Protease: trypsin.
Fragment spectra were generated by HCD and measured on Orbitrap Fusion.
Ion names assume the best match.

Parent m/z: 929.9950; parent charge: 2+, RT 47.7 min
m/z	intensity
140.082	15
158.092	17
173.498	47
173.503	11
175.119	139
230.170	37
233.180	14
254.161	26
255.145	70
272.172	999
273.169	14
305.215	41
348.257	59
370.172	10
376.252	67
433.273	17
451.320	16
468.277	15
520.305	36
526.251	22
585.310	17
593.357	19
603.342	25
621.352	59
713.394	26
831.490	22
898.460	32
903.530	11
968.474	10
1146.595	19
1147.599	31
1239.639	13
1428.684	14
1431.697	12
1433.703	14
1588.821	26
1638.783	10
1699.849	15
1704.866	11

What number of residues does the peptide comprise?
Residue count: 15.

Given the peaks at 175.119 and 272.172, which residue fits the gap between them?
The gap is 97.053, which matches proline (P), residue mass 97.053.

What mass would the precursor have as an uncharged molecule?
By the relation M = (m/z − 1.00728) × 2, M is 1857.975 Da.

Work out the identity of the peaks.
175.119 -> y1; 272.172 -> y2; 713.394 -> y6; 376.252 -> b1; 433.273 -> b2; 520.305 -> b3; 621.352 -> b4; 831.490 -> b6; 1146.595 -> b9; 158.092 -> y1-NH3; 254.161 -> y2-H2O; 255.145 -> y2-NH3; 370.172 -> y3-NH3; 603.342 -> b4-H2O; 348.257 -> a1; 593.357 -> a4; 526.251 -> internal-PLAED; 305.215 -> cleaved tag

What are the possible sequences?
(+304.21)-AGSTPLAEDVQVDPR
How sure: confident

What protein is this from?
Mitogen-activated protein kinase 4 (Mapk4, G3V9J9), residues 380 to 394.